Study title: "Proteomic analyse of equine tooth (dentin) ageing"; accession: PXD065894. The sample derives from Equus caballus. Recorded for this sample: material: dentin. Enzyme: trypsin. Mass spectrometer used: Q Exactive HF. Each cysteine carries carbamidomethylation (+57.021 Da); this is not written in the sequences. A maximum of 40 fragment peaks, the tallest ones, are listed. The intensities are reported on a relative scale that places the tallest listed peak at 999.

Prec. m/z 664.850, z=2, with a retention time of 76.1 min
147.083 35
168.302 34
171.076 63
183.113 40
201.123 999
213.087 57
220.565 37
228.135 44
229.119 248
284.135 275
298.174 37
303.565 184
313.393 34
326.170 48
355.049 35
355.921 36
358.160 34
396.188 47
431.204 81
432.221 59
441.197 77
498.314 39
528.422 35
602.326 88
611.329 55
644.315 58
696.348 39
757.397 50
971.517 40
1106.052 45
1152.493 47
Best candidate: DIETIINVFHQ (confidence 80%) / DLETIINVFHQ (confidence 15%)
Peak annotations under the best match:
m/z 201.123: a2
m/z 228.135: internal-IN
m/z 229.119: b2
m/z 284.135: y2
m/z 358.160: b3
m/z 431.204: y3
m/z 441.197: b4-18
m/z 644.315: y5
m/z 757.397: y6